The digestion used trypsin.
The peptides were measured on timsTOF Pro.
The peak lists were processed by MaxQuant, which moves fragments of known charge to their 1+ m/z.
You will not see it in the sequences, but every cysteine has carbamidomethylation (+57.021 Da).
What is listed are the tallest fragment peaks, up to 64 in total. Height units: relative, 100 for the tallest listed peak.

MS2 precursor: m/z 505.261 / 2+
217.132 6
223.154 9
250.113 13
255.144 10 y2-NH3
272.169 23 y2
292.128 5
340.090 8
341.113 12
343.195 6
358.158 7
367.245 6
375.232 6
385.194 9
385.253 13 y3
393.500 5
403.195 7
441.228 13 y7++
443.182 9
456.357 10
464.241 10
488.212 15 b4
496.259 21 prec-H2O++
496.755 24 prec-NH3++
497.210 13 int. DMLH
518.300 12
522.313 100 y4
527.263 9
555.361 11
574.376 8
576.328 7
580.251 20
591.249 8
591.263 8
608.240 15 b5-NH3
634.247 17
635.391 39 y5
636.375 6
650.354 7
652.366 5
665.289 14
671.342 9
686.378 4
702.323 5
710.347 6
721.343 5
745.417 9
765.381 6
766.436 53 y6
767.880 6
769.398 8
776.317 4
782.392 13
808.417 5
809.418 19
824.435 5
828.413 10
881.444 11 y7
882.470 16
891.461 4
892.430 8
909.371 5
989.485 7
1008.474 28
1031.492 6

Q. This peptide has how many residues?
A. 8 amino acid residues.

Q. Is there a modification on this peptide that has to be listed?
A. No reportable modification.

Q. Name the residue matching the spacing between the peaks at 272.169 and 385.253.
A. The spacing comes out at 113.084. That corresponds to leucine or isoleucine (L/I), residue mass 113.084.

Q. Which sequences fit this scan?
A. QDMLHLPR
ID confidence: confident, 98%
Lower-ranked matches: nothing close

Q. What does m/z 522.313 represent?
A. m/z: 522.313 | Ion: y4 | Description: the last 4 residues (HLPR), charge 1+

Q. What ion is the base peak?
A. The peak at m/z 522.313 comes from y4, that is, the last 4 residues (HLPR), charge 1+.